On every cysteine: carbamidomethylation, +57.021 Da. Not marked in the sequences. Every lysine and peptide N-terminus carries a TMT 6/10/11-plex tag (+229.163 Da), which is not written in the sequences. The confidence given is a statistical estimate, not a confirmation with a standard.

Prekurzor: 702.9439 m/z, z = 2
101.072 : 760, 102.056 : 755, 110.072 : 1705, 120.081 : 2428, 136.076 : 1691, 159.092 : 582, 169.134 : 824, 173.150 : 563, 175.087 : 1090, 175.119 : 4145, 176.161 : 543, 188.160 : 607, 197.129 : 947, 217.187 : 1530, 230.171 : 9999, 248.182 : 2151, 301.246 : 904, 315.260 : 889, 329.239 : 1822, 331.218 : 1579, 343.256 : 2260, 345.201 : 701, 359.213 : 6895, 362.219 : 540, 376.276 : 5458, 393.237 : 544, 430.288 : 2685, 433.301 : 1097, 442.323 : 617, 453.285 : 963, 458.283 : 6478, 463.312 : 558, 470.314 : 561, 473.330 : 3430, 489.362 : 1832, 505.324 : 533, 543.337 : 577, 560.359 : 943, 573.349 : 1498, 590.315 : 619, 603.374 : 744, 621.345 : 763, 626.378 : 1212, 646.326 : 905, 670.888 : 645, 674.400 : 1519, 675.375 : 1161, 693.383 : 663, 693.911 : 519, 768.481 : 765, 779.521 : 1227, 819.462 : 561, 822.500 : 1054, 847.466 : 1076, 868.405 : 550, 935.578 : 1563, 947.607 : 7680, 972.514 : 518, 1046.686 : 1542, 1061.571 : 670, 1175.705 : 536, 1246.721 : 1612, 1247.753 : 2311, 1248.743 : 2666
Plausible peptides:
1. EVPAPVLPVVR (prob. 99%)
Molecular formula: C63[13C]4H114N15[15N]O16 | Calculated mass: 1403.8703 Da | Mass error: +2.1 ppm | Backbone bonds with an ion: 6 of 10 | Measured neutral mass: 1403.873 Da | Residues the ladder does not order: P3-A4, P5-V6, P8-V10
Interpreted peaks:
102.056 → immonium E
175.119 → y1
230.171 → tag ion
331.218 → a1
359.213 → b1
430.288 → a2
453.285 → y4-NH3
458.283 → b2
470.314 → y4
626.378 → b4
779.521 → y7
822.500 → b6
935.578 → b7
947.607 → y9
1046.686 → y10

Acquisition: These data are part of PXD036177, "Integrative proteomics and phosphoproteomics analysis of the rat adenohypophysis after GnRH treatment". Source organism: Rattus norvegicus. Conditions of this sample: material: adenohypophysis; multiplexed conditions: negative control and GnRH (gonadorelin) treated. The peptides result from digestion with trypsin. Run on Q Exactive HF, fragmented with HCD.